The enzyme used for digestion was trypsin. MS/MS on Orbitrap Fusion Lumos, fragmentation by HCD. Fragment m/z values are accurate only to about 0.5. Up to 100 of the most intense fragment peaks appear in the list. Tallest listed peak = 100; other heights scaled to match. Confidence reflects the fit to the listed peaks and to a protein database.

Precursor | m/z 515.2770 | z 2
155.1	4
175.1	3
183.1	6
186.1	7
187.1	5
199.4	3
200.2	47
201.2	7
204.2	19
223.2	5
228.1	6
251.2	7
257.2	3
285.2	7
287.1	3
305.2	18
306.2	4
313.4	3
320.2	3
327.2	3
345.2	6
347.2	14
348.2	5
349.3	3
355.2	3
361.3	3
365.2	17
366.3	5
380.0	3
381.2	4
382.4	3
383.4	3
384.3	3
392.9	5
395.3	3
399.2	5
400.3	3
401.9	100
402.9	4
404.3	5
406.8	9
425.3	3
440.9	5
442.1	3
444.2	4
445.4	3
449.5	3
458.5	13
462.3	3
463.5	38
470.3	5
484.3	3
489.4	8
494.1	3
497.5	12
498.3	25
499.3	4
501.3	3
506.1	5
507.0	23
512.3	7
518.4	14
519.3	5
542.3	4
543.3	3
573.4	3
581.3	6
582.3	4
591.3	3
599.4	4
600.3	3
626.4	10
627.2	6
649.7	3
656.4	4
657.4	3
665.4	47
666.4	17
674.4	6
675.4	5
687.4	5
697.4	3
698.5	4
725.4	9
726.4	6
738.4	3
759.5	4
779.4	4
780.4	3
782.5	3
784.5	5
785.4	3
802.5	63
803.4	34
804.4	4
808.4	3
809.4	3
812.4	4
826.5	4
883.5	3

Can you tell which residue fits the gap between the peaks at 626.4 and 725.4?
The observed gap, 99.0, agrees with the residue mass of valine (V), 99.1.

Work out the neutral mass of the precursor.
Taking the proton mass 1.00728 off the m/z and then multiplying by 2 gives 1028.539 Da.

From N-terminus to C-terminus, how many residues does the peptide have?
9 residues.

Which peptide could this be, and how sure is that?
* NIHFNVTGK - very high, 99%

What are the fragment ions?
186.1 → y2-H2O
200.2 → a2
204.2 → y2
228.1 → b2
305.2 → y3
347.2 → b3-H2O
365.2 → b3
366.3 → b3 iso1
401.9 → y7++
404.3 → y4
458.5 → y8++
501.3 → y5-NH3
512.3 → b4
518.4 → y5
519.3 → y5 iso1
626.4 → b5
665.4 → y6
666.4 → y6 iso1
725.4 → b6
726.4 → b6 iso1
802.5 → y7
803.4 → y7 iso1
808.4 → b7-H2O
809.4 → b7-NH3
826.5 → b7
883.5 → b8

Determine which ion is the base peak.
Peak at m/z 401.9, assigned y7++: the last 7 residues (HFNVTGK), charge 2+.